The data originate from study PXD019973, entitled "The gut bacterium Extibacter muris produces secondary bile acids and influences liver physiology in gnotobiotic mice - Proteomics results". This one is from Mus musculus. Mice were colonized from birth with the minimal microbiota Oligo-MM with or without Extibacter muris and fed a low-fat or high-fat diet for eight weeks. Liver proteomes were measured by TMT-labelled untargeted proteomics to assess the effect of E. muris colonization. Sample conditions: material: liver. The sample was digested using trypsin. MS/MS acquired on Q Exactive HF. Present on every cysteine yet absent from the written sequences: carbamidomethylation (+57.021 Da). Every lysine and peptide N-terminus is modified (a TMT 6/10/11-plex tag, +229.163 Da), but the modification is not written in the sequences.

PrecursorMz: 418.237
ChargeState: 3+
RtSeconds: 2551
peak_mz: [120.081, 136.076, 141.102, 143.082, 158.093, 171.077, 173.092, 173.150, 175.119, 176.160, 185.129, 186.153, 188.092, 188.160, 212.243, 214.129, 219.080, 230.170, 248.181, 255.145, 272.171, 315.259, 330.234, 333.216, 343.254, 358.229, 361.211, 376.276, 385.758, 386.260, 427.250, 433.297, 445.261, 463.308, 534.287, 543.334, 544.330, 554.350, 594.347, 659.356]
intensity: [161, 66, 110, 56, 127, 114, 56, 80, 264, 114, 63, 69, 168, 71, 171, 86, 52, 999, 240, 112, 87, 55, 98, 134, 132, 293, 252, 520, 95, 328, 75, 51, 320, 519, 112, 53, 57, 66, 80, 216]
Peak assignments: 230.170 (intact tag), 330.234 (a(1)), 358.229 (b(1)), 376.276 (y(1)), 427.250 (b(2)-H2O), 445.261 (b(2)), 463.308 (y(2)), 544.330 (b(3)), 594.347 (y(3)), 659.356 (b(4))
Shortlist:
- QSVDMSK: very strong
Modified residues: only the fixed ones; Elemental formula: C47[13C]8H95N11[15N]2O17S; Calculated monoisotopic mass: 1251.6899 Da; Share of listed intensity explained: 47%; Cleavages seen: 6 of 6; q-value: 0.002; Organism: Mus musculus; Measured neutral mass: 1251.689 Da; Residues whose order the peaks leave open: none